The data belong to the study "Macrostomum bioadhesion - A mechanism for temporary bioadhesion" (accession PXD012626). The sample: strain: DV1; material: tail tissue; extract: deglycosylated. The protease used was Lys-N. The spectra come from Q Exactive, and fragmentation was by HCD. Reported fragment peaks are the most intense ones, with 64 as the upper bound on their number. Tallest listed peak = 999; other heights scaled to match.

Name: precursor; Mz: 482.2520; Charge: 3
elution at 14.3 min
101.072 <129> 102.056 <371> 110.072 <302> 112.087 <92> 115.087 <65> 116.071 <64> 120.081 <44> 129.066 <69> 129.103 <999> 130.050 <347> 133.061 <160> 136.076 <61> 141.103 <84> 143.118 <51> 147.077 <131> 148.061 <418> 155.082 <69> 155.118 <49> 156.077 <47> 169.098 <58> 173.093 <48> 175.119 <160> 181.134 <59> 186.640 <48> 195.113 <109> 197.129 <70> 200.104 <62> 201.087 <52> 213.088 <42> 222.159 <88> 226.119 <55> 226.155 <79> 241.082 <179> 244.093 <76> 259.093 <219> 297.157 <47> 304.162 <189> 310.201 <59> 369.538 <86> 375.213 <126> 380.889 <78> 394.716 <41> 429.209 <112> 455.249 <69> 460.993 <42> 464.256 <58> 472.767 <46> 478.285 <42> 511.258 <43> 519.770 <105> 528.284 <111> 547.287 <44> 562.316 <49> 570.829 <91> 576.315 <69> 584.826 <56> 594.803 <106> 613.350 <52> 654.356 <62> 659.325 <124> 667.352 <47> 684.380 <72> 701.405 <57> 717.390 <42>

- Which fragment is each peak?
  148.061 y1 +E | 684.380 b6 | 464.256 b8++ +KD | 528.284 b9++ +Q | 584.826 b10++ +L | 130.050 y1-H2O | 259.093 y2-H2O | 667.352 b6-NH3 | 455.249 b8-H2O++ | 519.770 b9-NH3++ | 576.315 b10-NH3++ | 101.072 imm. Q | 102.056 imm. E | 112.087 imm. R-NH3

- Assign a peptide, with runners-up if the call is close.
  KRAQEAKDQLEE, 99%

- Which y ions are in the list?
  y1.